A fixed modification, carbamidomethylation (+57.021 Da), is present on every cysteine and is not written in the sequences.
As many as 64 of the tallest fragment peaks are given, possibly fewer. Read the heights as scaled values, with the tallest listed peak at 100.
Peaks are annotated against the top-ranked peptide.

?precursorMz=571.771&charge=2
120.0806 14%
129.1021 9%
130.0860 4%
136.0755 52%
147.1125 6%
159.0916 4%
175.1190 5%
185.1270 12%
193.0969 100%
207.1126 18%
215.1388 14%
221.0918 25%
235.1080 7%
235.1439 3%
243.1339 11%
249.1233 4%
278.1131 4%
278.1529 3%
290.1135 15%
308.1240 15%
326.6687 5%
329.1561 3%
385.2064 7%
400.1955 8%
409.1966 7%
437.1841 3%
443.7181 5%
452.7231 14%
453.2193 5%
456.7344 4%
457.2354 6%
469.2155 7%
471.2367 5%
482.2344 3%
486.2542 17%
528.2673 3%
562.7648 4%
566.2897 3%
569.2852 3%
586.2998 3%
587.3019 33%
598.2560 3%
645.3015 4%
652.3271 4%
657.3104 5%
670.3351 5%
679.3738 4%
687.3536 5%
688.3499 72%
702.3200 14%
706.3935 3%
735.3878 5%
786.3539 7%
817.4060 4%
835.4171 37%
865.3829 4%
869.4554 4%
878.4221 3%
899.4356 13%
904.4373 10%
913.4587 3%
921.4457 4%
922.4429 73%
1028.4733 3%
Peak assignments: [(185.1270, "y1"), (385.2064, "y3"), (486.2542, "y4"), (587.3019, "y5"), (688.3499, "y6"), (835.4171, "y7"), (922.4429, "y8"), (221.0918, "b2"), (308.1240, "b3"), (569.2852, "y5-H2O"), (670.3351, "y6-H2O"), (817.4060, "y7-H2O"), (904.4373, "y8-H2O"), (452.7231, "y8-H2O^2+"), (453.2193, "y8-NH3^2+"), (290.1135, "b3-H2O"), (437.1841, "b4-H2O"), (193.0969, "a2"), (562.7648, "prec-H2O^2+"), (207.1126, "int SF-CO"), (235.1080, "int SF"), (249.1233, "int FT"), (120.0806, "F immonium"), (136.0755, "Y immonium")]
Rank 1: GYSFTTTAER(+10.01)
Match probability: 0.99
Monoisotopic mass: 1141.5279 Da
Intensity explained: 72%
Backbone bonds with an ion: 7 of 9
Measured neutral mass: 1141.527 Da
Residues whose order the peaks leave open: G1-Y2, A8-E9

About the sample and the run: Material from Homo sapiens was analysed. Mass spectrometer used: Orbitrap Fusion.